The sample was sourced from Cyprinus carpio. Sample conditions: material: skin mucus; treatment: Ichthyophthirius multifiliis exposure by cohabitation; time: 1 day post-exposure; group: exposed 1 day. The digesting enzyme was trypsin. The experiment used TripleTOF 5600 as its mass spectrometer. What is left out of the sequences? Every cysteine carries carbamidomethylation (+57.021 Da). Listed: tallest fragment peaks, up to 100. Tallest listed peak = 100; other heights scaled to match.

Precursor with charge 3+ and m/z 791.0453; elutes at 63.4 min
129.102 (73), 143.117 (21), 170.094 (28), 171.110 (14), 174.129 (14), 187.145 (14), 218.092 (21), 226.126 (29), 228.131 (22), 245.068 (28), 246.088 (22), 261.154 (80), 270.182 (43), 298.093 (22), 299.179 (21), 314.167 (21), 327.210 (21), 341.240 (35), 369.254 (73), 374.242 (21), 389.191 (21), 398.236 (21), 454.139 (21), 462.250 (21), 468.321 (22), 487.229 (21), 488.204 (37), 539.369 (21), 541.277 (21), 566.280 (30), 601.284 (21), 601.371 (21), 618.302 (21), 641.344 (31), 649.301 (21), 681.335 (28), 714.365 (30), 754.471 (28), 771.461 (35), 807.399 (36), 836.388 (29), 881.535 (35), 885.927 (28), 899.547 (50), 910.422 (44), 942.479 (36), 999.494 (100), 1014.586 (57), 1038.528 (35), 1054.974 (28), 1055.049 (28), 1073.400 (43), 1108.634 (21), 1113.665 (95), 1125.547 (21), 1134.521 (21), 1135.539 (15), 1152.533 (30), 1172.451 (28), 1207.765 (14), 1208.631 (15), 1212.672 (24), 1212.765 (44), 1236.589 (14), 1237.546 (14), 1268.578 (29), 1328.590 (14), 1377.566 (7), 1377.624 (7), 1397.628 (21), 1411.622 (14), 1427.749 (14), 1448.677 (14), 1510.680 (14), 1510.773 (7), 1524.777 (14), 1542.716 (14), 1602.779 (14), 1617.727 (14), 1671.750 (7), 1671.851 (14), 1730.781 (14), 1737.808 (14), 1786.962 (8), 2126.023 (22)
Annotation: y2 +NK (261.154), y3 +I (374.242), y5 +DE (618.302), y7 +YE (910.422), y8 +K (1038.528), y9 +N (1152.533), y11++ +FK (714.365), y12 +D (1542.716), y13++ +E (836.388), y14++ +V (885.927), y15++ +L (942.479), y16++ +N (999.494), y17 +Q (2126.023), b2 +NM (246.088), b5 +QNL (601.284), y1-H2O (129.102), y9-H2O (1134.521), y9-NH3 (1135.539), a2 (218.092), internal MQNL (487.229)
Peptide call: NMQNLVEDFKNKYEDEINK (confidence 0.99)
Mods: none
Elemental formula: C102H159N27O36S
Intensity explained: 30%
Bonds covered: 13 of 18
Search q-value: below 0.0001
Order not shown by the fragments: N1-M2, F9-K10, Y13-E14, D15-E16, N18-K19